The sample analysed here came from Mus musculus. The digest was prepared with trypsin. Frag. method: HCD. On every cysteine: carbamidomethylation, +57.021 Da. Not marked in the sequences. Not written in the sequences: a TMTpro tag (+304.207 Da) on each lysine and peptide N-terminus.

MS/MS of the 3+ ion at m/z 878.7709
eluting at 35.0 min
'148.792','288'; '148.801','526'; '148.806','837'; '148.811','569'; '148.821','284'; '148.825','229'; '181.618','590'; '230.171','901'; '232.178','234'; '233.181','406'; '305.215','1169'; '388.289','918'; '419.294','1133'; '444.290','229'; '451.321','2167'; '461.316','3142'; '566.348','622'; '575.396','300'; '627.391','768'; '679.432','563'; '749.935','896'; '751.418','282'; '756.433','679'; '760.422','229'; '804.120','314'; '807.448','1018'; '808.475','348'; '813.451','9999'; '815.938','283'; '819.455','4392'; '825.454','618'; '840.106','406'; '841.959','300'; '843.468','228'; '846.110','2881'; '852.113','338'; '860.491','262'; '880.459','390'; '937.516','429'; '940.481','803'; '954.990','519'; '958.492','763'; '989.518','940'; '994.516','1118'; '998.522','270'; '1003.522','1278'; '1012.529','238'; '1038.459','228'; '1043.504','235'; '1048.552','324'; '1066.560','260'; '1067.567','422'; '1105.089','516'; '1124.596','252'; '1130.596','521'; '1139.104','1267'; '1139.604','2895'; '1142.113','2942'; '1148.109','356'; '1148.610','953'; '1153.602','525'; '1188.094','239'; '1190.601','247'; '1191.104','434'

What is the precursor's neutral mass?
The neutral mass is 2633.291 Da, from (m/z − 1.00728) × 3.

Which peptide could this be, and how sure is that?
1. RPS[Phospho]ES[Phospho]DKEEELDK (almost certain, 99%)

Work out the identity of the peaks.
305.215 = intact tag, 451.321 = y1, 461.316 = b1, 566.348 = y2, 627.391 = b3-H3PO4, 679.432 = y3, 749.935 = y7^2, 756.433 = b4-H3PO4, 807.448 = y8^2, 808.475 = y4, 841.959 = y9-H3PO4^2, 846.110 = p-H3PO4^3, 937.516 = y5, 1038.459 = b6-H3PO4, 1043.504 = b12-H3PO4^2, 1048.552 = y6-H2O, 1066.560 = y6

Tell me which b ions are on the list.
b1.

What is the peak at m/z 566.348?
You are looking at y2 at m/z 566.348, which corresponds to the last 2 residues (DK), charge 1+.